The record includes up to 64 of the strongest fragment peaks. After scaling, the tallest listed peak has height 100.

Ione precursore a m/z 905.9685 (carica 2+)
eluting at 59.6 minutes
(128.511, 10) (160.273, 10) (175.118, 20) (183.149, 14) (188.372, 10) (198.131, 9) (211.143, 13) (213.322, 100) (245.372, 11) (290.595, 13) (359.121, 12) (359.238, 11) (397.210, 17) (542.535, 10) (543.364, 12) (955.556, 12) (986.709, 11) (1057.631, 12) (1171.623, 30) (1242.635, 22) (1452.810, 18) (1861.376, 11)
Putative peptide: DDQPLADTANQVALAIR (prob. 90%)
Formula: C76H127N23O28; Mass error: +0.2 ppm; Share of listed intensity explained: 30%; Backbone bonds with an ion: 6 of 16; Species: Mycobacterium tuberculosis; Order not fixed by the main ion series: D1-Q3, P4-A6, D7-T8, A9-V12, A13-L14, A15-I16
Assignments: 1171.623 y11, 175.118 y1, 1452.810 y14, 359.121 b3, 955.556 y9, 543.364 y5, 359.238 y3

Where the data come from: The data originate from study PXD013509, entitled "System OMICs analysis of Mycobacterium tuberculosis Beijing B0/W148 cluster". Biological source: Mycobacterium tuberculosis. Recorded for this sample: material: cells; medium: Middlebrook 7H9 with OADC; extract: whole-cell lysate, in-gel trypsin digest. Digestion: trypsin. Spectra from Q Exactive.